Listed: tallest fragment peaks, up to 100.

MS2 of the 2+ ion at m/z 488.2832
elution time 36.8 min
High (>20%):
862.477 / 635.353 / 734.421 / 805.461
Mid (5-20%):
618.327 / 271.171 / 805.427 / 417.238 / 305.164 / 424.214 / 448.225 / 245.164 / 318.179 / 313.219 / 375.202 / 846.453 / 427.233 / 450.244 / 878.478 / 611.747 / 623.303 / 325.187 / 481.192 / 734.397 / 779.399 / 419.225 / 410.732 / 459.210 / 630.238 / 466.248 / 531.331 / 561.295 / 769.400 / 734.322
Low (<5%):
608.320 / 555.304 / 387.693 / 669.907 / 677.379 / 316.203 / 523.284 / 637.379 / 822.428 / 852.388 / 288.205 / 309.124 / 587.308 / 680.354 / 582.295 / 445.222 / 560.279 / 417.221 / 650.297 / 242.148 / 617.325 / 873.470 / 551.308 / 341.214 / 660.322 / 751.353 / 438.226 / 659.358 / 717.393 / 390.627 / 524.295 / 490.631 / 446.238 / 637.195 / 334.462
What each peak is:
| m/z | ion |
|---|---|
| 288.21 | y2+ |
| 417.24 | y3+ |
| 635.35 | y5+ |
| 318.18 | y5++ |
| 734.42 | y6+ |
| 805.46 | y7+ |
| 862.48 | y8+ |
| 242.15 | b3+ |
| 341.21 | b4+ |
| 271.17 | y2-NH3+ |
| 618.33 | y5-NH3+ |
| 717.39 | y6-NH3+ |
| 375.20 | int. GAVF |
Candidate sequences:
  IGAVFAELR: near certain, 99%
Formula: C45H74N12O12; Bonds covered: 6 of 8; Protein's organism: Caulobacter vibrioides

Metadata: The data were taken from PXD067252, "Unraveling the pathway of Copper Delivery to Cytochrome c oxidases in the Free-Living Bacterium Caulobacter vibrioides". Derived from Caulobacter vibrioides NA1000. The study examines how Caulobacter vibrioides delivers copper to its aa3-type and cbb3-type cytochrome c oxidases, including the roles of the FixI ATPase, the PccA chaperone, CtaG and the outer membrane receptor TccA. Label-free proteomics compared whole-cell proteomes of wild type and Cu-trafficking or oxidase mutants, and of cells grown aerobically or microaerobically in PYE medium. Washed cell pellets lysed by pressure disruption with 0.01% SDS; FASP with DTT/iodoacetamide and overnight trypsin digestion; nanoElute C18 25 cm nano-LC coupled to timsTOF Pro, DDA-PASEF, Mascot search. Recorded for this sample: strain: NA1000; material: whole cells. The proteins were cleaved with trypsin. For these measurements the instrument was timsTOF Pro.